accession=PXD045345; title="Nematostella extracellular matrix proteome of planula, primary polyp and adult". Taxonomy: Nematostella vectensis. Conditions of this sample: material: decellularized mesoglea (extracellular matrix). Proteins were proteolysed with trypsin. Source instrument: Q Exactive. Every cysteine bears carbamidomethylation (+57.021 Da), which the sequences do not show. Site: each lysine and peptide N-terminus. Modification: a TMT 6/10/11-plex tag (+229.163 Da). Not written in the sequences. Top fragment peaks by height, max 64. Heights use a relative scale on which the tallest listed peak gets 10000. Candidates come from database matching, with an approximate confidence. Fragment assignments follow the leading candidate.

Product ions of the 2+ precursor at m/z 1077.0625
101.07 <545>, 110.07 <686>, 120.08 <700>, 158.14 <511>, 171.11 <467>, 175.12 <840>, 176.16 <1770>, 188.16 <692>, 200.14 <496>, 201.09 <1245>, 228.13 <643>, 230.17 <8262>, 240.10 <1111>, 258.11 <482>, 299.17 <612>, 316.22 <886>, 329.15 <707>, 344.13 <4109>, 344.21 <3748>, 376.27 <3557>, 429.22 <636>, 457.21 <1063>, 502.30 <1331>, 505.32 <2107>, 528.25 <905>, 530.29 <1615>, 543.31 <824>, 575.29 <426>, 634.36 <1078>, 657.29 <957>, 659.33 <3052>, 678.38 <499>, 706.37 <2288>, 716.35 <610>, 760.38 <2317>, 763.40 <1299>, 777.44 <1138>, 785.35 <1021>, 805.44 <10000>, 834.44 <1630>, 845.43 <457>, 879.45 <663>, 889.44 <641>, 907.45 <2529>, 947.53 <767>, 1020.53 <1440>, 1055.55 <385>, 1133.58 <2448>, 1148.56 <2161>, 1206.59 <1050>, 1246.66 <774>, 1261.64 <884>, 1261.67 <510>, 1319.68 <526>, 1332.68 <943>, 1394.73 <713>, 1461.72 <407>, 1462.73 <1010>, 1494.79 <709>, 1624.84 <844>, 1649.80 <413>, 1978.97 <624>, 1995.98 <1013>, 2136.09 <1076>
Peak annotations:
immonium F: 120.08
intact tag: 230.17
a1: 316.22
b1: 344.21
y1: 376.27
a2: 502.30
y2: 505.32
b2: 530.29
y3: 634.36
b3: 659.33
b4: 760.38
y4: 763.40
y5: 834.44
a5: 879.45
b5-H2O: 889.44
b5: 907.45
y6: 947.53
b6: 1020.53
y8: 1133.58
b8: 1206.59
y9: 1246.66
b9: 1319.68
y11: 1494.79
Proposed sequence: NWETFIGEIAEEEK
Chance of being right: 99%
Mods: only the fixed ones
Formula: C92[13C]8H151N19[15N]2O31
Monoisotopic mass: 2152.1094 Da
Mass error: +0.5 ppm
Matched intensity: 48%
Bonds covered: 12 of 13
Measured neutral mass: 2152.110 Da
Residues whose order the peaks leave open: G7-E8